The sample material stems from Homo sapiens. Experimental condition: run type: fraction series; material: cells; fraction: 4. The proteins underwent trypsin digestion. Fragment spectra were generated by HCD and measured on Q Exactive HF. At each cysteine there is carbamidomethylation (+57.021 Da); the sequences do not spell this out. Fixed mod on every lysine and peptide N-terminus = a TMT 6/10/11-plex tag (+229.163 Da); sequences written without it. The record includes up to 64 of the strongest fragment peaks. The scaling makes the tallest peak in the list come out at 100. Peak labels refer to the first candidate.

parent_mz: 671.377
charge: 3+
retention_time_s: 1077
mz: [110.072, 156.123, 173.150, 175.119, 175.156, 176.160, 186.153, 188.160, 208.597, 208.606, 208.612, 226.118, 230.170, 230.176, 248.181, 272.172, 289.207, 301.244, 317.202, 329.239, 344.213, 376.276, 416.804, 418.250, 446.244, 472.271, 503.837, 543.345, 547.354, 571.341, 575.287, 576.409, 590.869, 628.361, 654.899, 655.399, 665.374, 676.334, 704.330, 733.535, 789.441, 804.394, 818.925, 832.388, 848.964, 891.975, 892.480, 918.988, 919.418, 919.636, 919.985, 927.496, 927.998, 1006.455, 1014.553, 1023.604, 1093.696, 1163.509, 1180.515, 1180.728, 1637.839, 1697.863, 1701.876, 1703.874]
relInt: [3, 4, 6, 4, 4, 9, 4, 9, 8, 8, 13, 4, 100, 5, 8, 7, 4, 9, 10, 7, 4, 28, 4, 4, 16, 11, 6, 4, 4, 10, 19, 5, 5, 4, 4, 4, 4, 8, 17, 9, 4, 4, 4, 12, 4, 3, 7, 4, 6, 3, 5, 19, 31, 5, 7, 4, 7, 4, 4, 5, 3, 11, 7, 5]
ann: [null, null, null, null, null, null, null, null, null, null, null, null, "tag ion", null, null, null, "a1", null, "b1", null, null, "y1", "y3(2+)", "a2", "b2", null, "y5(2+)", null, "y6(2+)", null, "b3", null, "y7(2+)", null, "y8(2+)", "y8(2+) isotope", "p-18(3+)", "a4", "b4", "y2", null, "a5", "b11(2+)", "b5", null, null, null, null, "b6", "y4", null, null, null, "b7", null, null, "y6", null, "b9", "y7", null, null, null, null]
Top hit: SEEEQSSSSVKK (confidence 99%)
Modifications: only the fixed ones
Chemical formula: C76[13C]12H149N18[15N]3O31
Share of listed intensity explained: 52%
Cleavages seen: 11 of 11
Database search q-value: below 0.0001
Source protein: Heterogeneous nuclear ribonucleoproteins C1/C2 (HNRNPC, P07910)
Precursor neutral mass: 2011.109 Da